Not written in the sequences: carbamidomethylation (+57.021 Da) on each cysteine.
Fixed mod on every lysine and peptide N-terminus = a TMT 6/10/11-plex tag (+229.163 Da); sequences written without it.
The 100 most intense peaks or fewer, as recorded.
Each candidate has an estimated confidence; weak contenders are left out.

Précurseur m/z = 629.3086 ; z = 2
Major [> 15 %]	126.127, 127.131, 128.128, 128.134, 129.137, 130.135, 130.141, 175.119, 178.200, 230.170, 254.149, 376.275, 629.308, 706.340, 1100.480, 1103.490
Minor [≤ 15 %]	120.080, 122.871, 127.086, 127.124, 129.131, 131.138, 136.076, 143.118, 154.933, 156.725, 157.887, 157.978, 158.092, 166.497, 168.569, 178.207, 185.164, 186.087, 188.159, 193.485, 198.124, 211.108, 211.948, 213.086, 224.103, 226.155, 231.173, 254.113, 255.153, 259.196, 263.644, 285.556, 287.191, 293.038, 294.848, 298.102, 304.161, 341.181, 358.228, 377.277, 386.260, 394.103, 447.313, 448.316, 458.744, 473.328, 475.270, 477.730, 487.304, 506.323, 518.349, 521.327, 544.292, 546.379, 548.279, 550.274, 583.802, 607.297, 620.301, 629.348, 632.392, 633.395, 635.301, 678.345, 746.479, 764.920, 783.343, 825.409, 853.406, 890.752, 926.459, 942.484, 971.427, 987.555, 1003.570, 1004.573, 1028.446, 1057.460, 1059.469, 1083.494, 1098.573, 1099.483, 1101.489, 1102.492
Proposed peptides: {"GSTCAFTER": "99%"}
Formula: C49[13C]4H85N14[15N]O18S | Precursor error: +0.3 ppm | Cleavages seen: 7 of 8 | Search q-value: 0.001 | Protein: Folylpolyglutamate synthase, mitochondrial (Fpgs, P48760) | Protein's organism: Mus musculus | Precursor neutral mass: 1256.603 Da | Order not fixed by the main ion series: S2-T3
Ions assigned: y(1) (175.12) | y(2) (304.16) | y(6) (783.34) | y(8) (971.43) | b(1) (287.19) | b(3) (475.27) | b(4) (635.30) | b(5) (706.34) | b(6) (853.41) | b(8) (1083.49) | y(1)-NH3 (158.09) | a(1) (259.20) | a(5) (678.35) | a(6) (825.41) | precursor-H2O++ (620.30) | precursor++ (629.31) | Imm-F (120.08) | tag ion (230.17) | reporter ion (126.13) | reporter ion (127.12) | reporter ion (127.13) | reporter ion (128.13) | reporter ion (128.13) | reporter ion (129.13) | reporter ion (129.14) | reporter ion (130.14) | reporter ion (130.14) | reporter ion (131.14) | tag ion isotope (231.17)

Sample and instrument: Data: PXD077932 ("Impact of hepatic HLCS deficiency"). The biological source of the sample is Mus musculus. Sample details: run type: fraction series; material: liver; genotype: Hlcs floxed; time: 24 h fasted; tmt mix: eGFP-injected control and iCre-injected Hlcs liver knockout; fraction: 24. The digest was prepared with trypsin. Spectra from Orbitrap Fusion Lumos, fragmentation method HCD.